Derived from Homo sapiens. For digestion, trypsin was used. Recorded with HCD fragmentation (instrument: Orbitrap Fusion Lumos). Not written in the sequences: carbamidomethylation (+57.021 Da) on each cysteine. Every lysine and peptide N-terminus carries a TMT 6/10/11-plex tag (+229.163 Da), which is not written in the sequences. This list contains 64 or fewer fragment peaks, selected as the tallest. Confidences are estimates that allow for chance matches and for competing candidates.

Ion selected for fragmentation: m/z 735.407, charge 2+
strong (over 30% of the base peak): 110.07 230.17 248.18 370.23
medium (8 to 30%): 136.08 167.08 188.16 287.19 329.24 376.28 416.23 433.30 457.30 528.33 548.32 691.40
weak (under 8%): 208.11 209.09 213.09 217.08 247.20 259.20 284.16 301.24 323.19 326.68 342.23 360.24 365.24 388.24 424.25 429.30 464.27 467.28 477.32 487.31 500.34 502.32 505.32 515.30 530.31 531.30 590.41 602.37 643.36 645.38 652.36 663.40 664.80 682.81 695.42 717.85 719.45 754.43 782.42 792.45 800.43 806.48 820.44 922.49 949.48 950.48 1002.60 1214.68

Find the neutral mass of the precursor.
In daltons, 1468.799, from (m/z − 1.00728) × 2.

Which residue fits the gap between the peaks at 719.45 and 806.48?
Observed difference: 87.03. Matching residue: serine (S). Residue mass: 87.03.

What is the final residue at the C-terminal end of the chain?
Lysine (K)

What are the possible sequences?
- GT[Phospho]PVSELTK	almost certain, 98%

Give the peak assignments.
230.17 [tag ion]; 259.20 [a(1)]; 287.19 [b(1)]; 370.23 [b(2)-H3PO4]; 376.28 [y(1)]; 467.28 [b(3)-H3PO4]; 477.32 [y(2)]; 590.41 [y(3)]; 719.45 [y(4)]; 782.42 [b(6)-H3PO4]; 806.48 [y(5)]; 1002.60 [y(7)]

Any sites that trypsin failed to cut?
Missed sites: 0.

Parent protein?
NEDD4-binding protein 1 (N4BP1, O75113), residues 241 to 249.